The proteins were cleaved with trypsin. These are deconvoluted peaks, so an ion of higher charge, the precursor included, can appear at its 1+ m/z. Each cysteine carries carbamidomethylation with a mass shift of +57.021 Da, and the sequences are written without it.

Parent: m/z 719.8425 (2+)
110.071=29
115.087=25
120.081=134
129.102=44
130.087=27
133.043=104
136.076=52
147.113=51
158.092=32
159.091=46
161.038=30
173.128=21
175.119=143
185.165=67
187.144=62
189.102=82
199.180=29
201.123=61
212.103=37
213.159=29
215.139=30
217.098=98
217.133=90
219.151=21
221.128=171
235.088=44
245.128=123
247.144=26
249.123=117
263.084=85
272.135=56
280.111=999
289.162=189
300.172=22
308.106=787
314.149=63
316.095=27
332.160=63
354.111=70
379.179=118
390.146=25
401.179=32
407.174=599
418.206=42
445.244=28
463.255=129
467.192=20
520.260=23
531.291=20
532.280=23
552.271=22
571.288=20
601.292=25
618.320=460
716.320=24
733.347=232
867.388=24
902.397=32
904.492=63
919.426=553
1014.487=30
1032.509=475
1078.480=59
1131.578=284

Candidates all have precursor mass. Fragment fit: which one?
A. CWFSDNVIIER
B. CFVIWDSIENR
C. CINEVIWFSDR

The answer is B, CFVIWDSIENR. Match counts for b and y ions: 1 for A, 12 for B and 1 for C.

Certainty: confident
Explained peaks: 120.08 immonium F, 133.04 a1, 158.09 y1-17, 159.09 immonium W, 173.13 int SI-28, 175.12 y1, 185.17 int VI-28, 201.12 int SI, 213.16 int VI, 247.14 int FV, 272.14 y2-17, 280.11 a2, 289.16 y2, 300.17 int IW, 308.11 b2, 379.18 a3, 401.18 y3-17, 407.17 b3, 418.21 y3, 520.26 b4, 531.29 y4, 601.29 y5-17, 618.32 y5, 716.32 y6-17, 733.35 y6, 902.40 y7-17, 919.43 y7, 1032.51 y8, 1131.58 y9